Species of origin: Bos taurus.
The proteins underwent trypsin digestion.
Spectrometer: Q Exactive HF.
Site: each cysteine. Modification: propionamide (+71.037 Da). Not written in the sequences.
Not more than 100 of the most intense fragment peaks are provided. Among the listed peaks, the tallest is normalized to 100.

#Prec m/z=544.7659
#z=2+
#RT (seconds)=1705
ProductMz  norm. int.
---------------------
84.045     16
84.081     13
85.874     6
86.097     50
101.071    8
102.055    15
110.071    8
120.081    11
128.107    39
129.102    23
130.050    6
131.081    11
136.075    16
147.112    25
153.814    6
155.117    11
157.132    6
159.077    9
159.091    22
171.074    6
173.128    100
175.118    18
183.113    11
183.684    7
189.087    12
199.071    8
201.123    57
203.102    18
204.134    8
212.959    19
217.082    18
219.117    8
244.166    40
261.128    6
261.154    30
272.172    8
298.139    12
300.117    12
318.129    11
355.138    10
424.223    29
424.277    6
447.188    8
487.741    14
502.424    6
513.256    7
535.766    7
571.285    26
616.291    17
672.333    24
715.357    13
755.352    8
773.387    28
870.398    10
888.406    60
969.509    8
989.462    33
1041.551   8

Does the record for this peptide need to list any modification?
No.

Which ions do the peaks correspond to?
* 84.081 = immonium K-NH3
* 120.081 = immonium F
* 129.102 = y1-H2O
* 136.075 = immonium Y
* 147.112 = y1
* 173.128 = a2
* 183.113 = b2-H2O
* 189.087 = internal TD-CO
* 199.071 = internal TD-H2O
* 201.123 = b2
* 203.102 = internal TT
* 204.134 = y2
* 217.082 = internal TD
* 261.154 = y3
* 298.139 = b3-H2O
* 300.117 = internal TDT-H2O
* 318.129 = internal TDT
* 424.223 = y4
* 535.766 = precursor-H2O^2
* 571.285 = y5
* 672.333 = y6
* 773.387 = y7
* 870.398 = y8-H2O
* 888.406 = y8
* 989.462 = y9

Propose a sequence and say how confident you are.
VTDTTFYGGK (99%)

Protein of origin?
von Willebrand factor A domain-containing protein 8 (VWA8, F1MIM5), residues 1364 to 1373.

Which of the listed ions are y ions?
y1, y2, y3, y4, y5, y6, y7, y8 and y9.